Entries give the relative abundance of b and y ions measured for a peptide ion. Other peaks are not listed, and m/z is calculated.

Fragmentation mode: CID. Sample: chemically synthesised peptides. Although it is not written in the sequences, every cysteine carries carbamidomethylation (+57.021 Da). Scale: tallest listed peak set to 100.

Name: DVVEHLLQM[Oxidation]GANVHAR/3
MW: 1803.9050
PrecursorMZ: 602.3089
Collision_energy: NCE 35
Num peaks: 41
175.119 2 y1
215.103 9 b2
241.645 1 y4++
246.156 8 y2
298.667 3 y5++
314.171 5 b3
334.185 3 y6++
362.696 5 y7++
383.215 25 y3
403.724 6 b7++
436.214 17 y8++
443.214 4 b4
467.753 8 b8++
482.283 19 y4
500.243 11 y9++
541.271 19 b9++
556.785 13 y10++
569.782 27 b10++
580.273 9 b5
596.326 37 y5
605.300 2 b11++
613.327 5 y11++
662.322 6 b12++
667.363 11 y6
681.857 24 y12++
693.357 17 b6
711.856 18 b13++
724.385 31 y7
746.378 40 y13++
780.385 15 b14++
795.912 100 y14++
806.441 25 b7
815.904 10 b15++
871.420 14 y8
934.499 16 b8
999.479 3 y9
1081.535 3 b9
1112.563 2 y10
1138.556 2 b10
1209.593 3 b11
1422.705 1 b13

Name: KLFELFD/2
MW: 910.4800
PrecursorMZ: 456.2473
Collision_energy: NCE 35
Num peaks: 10
134.045 12 y1
242.186 6 b2
281.113 35 y2
389.255 27 b3
394.197 12 y3
518.297 17 b4
523.240 17 y4
631.381 55 b5
670.308 10 y5
778.450 100 b6

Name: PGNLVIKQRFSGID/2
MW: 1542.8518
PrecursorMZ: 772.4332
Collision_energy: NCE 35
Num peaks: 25
269.124 15 b3
382.208 17 b4
481.277 19 b5
503.811 4 b9++
532.298 1 y9++
538.251 2 y5
577.346 23 b10++
581.833 4 y10++
594.361 13 b6
620.862 21 b11++
638.375 7 y11++
649.372 20 b12++
694.352 17 y6
695.396 15 y12++
705.914 100 b13++
722.456 10 b7
723.907 14 y13++
822.410 29 y7
850.515 4 b8
950.505 43 y8
1006.616 7 b9
1063.589 66 y9
1153.684 3 b10
1162.658 24 y10
1275.742 4 y11

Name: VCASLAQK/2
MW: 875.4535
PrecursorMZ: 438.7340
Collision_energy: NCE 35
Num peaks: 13
147.113 1 y1
260.106 34 b2
275.171 1 y2
331.143 7 b3
346.208 5 y3
389.200 20 y7++
418.175 2 b4
459.293 2 y4
531.260 2 b5
546.325 19 y5
617.362 100 y6
730.355 2 b7
777.392 12 y7

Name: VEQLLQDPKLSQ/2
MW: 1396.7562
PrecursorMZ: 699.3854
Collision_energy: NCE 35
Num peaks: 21
234.108 24 y2
357.177 24 b3
470.261 28 b4
475.287 4 y4
526.293 12 b9++
572.340 100 y5
583.345 64 b5
585.330 64 y10++
626.351 44 b11++
649.851 12 y11++
687.367 32 y6
711.404 20 b6
815.426 76 y7
826.430 48 b7
923.483 8 b8
928.510 40 y8
1041.594 20 y9
1051.578 12 b9
1164.662 24 b10
1169.652 4 y10
1251.694 52 b11